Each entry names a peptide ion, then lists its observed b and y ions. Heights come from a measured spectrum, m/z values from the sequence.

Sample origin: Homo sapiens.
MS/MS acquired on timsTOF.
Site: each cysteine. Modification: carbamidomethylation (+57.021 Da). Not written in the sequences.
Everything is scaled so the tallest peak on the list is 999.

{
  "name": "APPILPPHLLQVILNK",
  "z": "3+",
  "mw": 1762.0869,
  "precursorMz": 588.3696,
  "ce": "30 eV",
  "mz": [374.24, 492.32, 587.87, 636.40, 692.94, 714.45, 749.48, 798.01, 827.53, 940.62, 1271.78],
  "i": [453, 266, 676, 683, 417, 582, 999, 747, 158, 388, 460],
  "assignment": ["y(3)", "b(5)", "y(10)(2+)", "y(11)(2+)", "y(12)(2+)", "y(6)", "y(13)(2+)", "y(14)(2+)", "y(7)", "y(8)", "y(11)"]
}

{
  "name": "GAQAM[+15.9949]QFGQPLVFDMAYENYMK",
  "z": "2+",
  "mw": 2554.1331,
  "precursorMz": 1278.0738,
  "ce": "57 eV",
  "mz": [475.20, 555.26, 603.26, 684.30, 750.32, 807.35, 847.37, 918.40, 935.40, 1049.44, 1164.47, 1311.54, 1620.74],
  "i": [356, 613, 287, 702, 732, 890, 574, 208, 999, 228, 495, 386, 455],
  "assignment": ["b(5)", "y(4)", "b(6)", "y(5)", "b(7)", "b(8)", "y(6)", "y(7)", "b(9)", "y(8)", "y(9)", "y(10)", "y(13)"]
}

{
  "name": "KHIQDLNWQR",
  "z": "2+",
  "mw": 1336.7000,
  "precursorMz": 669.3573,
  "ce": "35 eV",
  "mz": [379.25, 507.30, 603.30, 622.33, 716.38, 735.41, 831.41, 849.46, 959.47, 1072.55, 1209.61],
  "i": [444, 768, 684, 444, 222, 250, 342, 296, 999, 823, 740],
  "assignment": ["b(3)", "b(4)", "y(4)", "b(5)", "y(5)", "b(6)", "y(6)", "b(7)", "y(7)", "y(8)", "y(9)"]
}

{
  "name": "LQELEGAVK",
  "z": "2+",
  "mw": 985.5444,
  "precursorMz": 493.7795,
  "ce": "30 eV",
  "mz": [242.15, 317.22, 371.19, 374.24, 484.28, 503.28, 613.32, 616.37, 745.41, 873.47],
  "i": [54, 245, 401, 485, 209, 742, 227, 861, 999, 359],
  "assignment": ["b(2)", "y(3)", "b(3)", "y(4)", "b(4)", "y(5)", "b(5)", "y(6)", "y(7)", "y(8)"]
}

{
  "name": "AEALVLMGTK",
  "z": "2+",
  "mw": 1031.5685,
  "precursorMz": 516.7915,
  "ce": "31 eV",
  "mz": [201.09, 436.22, 549.31, 597.36, 648.37, 761.46, 832.50, 961.54],
  "i": [635, 674, 914, 325, 999, 782, 767, 434],
  "assignment": ["b(2)", "y(4)", "y(5)", "b(6)", "y(6)", "y(7)", "y(8)", "y(9)"]
}

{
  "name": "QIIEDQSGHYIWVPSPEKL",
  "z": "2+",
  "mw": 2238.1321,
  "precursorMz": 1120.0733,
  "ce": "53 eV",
  "mz": [260.20, 486.29, 670.38, 769.45, 955.52, 1008.47],
  "i": [653, 930, 999, 317, 89, 772],
  "assignment": ["y(2)", "y(4)", "y(6)", "y(7)", "y(8)", "b(9)"]
}

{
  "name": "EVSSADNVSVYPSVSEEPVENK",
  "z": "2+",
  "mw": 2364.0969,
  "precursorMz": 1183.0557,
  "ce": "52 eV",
  "mz": [703.29, 715.36, 802.36, 844.40, 889.39, 931.44, 1117.54, 1151.52, 1214.59, 1377.65, 1476.72],
  "i": [753, 999, 714, 661, 389, 571, 337, 545, 519, 804, 234],
  "assignment": ["b(7)", "y(6)", "b(8)", "y(7)", "b(9)", "y(8)", "y(10)", "b(11)", "y(11)", "y(12)", "y(13)"]
}

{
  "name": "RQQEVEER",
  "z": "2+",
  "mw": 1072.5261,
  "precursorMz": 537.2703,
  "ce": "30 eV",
  "mz": [285.17, 304.16, 433.20, 542.27, 641.34, 661.32, 770.38, 789.37, 899.42, 917.43],
  "i": [858, 445, 999, 565, 684, 966, 771, 793, 543, 500],
  "assignment": ["b(2)", "y(2)", "y(3)", "b(4)", "b(5)", "y(5)", "b(6)", "y(6)", "b(7)", "y(7)"]
}

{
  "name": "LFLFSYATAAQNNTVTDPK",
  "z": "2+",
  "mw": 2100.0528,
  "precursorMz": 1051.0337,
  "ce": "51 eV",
  "mz": [261.16, 374.24, 460.24, 660.36, 888.44, 943.49, 1014.53, 1016.50, 1087.54, 1158.57, 1259.62, 1330.66],
  "i": [890, 554, 475, 257, 772, 811, 317, 663, 396, 524, 801, 999],
  "assignment": ["b(2)", "b(3)", "y(4)", "y(6)", "y(8)", "b(8)", "b(9)", "y(9)", "y(10)", "y(11)", "y(12)", "y(13)"]
}

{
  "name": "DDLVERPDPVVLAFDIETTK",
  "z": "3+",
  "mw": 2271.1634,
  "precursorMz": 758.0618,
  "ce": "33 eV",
  "mz": [519.25, 568.81, 591.33, 706.36, 853.43, 924.47, 1037.55],
  "i": [860, 184, 860, 891, 999, 215, 446],
  "assignment": ["b(9)(2+)", "y(10)(2+)", "y(5)", "y(6)", "y(7)", "y(8)", "y(9)"]
}

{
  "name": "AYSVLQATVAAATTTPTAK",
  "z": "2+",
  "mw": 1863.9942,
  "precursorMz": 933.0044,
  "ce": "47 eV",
  "mz": [416.25, 421.21, 534.29, 618.35, 662.35, 719.39, 733.39, 790.43, 861.47, 932.50, 933.50, 1031.57, 1132.62, 1203.66, 1331.72],
  "i": [503, 189, 551, 370, 551, 606, 999, 692, 621, 448, 865, 338, 433, 291, 299],
  "assignment": ["y(4)", "b(4)", "b(5)", "y(6)", "b(6)", "y(7)", "b(7)", "y(8)", "y(9)", "y(10)", "b(9)", "y(11)", "y(12)", "y(13)", "y(14)"]
}